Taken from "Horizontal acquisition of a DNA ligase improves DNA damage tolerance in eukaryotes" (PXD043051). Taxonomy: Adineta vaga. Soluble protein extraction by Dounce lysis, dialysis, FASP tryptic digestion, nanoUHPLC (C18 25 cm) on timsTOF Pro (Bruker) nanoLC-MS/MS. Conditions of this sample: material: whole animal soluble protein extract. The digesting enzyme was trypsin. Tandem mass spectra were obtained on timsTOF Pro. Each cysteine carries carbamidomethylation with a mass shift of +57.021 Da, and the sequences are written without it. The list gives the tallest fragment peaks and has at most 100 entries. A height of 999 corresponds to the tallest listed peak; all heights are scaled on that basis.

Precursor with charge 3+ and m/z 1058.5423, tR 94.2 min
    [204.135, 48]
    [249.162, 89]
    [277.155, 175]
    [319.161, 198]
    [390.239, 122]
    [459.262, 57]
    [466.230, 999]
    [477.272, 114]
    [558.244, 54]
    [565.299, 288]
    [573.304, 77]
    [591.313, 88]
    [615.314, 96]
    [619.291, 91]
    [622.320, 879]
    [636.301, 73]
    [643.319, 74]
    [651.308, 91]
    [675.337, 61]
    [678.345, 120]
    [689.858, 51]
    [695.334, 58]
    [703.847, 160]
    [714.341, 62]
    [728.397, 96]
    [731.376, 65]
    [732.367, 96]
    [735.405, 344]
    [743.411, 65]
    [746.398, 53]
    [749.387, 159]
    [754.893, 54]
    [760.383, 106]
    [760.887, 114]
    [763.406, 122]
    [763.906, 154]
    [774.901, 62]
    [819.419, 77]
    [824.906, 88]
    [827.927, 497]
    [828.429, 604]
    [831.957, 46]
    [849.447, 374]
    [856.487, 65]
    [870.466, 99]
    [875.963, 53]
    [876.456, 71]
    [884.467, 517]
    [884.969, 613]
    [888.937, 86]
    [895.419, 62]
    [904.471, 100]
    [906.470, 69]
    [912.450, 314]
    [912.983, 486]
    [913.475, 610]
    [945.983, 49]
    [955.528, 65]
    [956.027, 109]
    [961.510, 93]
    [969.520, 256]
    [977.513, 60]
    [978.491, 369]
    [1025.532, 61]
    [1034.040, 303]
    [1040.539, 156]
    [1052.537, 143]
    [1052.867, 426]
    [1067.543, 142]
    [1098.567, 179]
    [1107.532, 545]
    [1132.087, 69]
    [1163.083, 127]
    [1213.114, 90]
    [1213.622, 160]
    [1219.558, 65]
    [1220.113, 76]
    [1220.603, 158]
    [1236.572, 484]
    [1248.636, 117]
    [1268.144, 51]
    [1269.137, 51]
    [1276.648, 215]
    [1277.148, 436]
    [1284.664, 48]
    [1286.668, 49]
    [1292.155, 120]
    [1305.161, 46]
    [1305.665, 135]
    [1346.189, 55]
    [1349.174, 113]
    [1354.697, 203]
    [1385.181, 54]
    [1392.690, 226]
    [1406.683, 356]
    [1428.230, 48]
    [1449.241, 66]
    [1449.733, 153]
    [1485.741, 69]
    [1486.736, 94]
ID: YLISNSAYKPFLQELGLEEENLGVFDGK, 0.99
Modified residues: none
Elemental formula: C146H221N33O46
Calculated mass: 3172.5968 Da
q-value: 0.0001
Peak assignments: y(2) (204.14) | y(3) (319.16) | y(4) (466.23) | y(5) (565.30) | y(6) (622.32) | y(7) (735.41) | y(8) (849.45) | y(9) (978.49) | y(10) (1107.53) | y(11) (1236.57) | y(12)(2+) (675.34) | y(13) (1406.68) | y(13)(2+) (703.85) | y(14)(2+) (760.38) | y(15)(2+) (824.91) | y(16)(2+) (888.94) | y(19)(2+) (1067.54) | y(21)(2+) (1213.11) | y(22)(2+) (1248.64) | y(23)(2+) (1292.16) | y(24)(2+) (1349.17) | y(25)(2+) (1392.69) | y(26)(2+) (1449.24) | b(2) (277.16) | b(3) (390.24) | b(4) (477.27) | b(5) (591.31) | b(6) (678.35) | b(7) (749.39) | b(8) (912.45) | b(9) (1040.54) | b(11) (1284.66) | b(13)(2+) (763.41) | b(14)(2+) (827.93) | b(15)(2+) (884.47) | b(16)(2+) (912.98) | b(17)(2+) (969.52) | b(18)(2+) (1034.04) | b(19)(2+) (1098.57) | b(20)(2+) (1163.08) | b(21)(2+) (1220.11) | b(22)(2+) (1276.65) | b(23)(2+) (1305.16) | b(24)(2+) (1354.70) | b(25)(2+) (1428.23) | b(26)(2+) (1485.74) | y(11)-NH3 (1219.56) | y(13)-NH3(2+) (695.33) | b(4)-H2O (459.26) | b(5)-H2O (573.30) | b(7)-H2O (731.38) | b(8)-NH3 (895.42) | b(13)-NH3(2+) (754.89) | b(14)-NH3(2+) (819.42) | b(15)-NH3(2+) (875.96) | b(16)-NH3(2+) (904.47) | b(18)-NH3(2+) (1025.53) | b(22)-NH3(2+) (1268.14) | b(24)-NH3(2+) (1346.19) | a(2) (249.16) | parent-H2O(3+) (1052.54) | parent-NH3(3+) (1052.87) | internal PFLQE (615.31) | internal PFLQEL (728.40) | y(14)(2+) M+1 (760.89) | b(13)(2+) M+1 (763.91) | b(14)(2+) M+1 (828.43) | b(15)(2+) M+1 (884.97) | y(21)(2+) M+1 (1213.62) | b(22)(2+) M+1 (1277.15) | b(23)(2+) M+1 (1305.67) | y(26)(2+) M+1 (1449.73)